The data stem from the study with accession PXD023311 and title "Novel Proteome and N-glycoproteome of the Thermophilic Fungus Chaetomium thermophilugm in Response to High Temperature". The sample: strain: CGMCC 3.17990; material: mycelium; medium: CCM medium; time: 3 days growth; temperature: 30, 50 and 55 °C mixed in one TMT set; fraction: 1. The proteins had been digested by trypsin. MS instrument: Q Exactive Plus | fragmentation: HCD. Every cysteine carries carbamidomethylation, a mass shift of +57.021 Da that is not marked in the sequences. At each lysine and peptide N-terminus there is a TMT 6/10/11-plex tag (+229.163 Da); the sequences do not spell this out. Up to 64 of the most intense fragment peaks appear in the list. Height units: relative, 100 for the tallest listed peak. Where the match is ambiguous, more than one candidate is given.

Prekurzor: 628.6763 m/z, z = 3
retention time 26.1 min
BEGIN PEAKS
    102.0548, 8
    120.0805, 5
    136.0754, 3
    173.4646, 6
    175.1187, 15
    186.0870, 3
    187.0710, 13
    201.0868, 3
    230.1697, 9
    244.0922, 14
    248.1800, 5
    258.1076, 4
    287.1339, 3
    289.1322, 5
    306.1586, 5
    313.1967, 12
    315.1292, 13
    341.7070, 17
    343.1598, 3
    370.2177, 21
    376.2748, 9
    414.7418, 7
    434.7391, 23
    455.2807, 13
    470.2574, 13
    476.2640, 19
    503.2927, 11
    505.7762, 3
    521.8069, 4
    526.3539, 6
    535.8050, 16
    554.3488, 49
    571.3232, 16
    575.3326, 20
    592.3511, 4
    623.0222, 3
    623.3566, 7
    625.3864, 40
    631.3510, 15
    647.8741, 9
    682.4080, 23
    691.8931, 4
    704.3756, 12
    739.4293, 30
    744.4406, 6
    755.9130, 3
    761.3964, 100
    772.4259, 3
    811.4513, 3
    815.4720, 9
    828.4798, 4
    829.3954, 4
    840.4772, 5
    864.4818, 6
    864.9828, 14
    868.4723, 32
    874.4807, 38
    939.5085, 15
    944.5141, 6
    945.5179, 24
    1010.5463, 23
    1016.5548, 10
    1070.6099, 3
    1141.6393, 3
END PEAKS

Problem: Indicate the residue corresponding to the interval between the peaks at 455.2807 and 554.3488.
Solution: The interval measures 99.0681 and matches valine (V), residue mass 99.0684.

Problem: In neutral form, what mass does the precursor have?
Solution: M = (m/z − 1.00728) × 3 = 1883.007 Da.

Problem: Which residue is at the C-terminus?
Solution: Arginine [R].

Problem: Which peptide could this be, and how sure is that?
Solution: GPAVAGGEAALGEVGIMR
Chance of being right: 99%

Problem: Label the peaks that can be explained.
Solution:
102.05 → E immonium
175.12 → y1
186.09 → int AGG
187.07 → int GE
201.09 → int EA
230.17 → cleaved tag
244.09 → int GGE
258.11 → int GEA
289.13 → y2-NH3
306.16 → y2
315.13 → int AGGE
343.16 → int GEVG
455.28 → b3
476.26 → y4
526.35 → a4
554.35 → b4
575.33 → y5
625.39 → b5
682.41 → b6
704.38 → y6
739.43 → b7
761.40 → y7
840.48 → a8
868.47 → b8
874.48 → y8
939.51 → b9
945.52 → y9
1010.55 → b10
1016.55 → y10
Probably co-isolated: RLEAELEALQGTAVR, charge 3, m/z 629.03; its peaks: y5 503.29, y6 631.35, y7 744.44, y8 815.47, b5 828.48, y9 944.51, b7 1070.61, b8 1141.64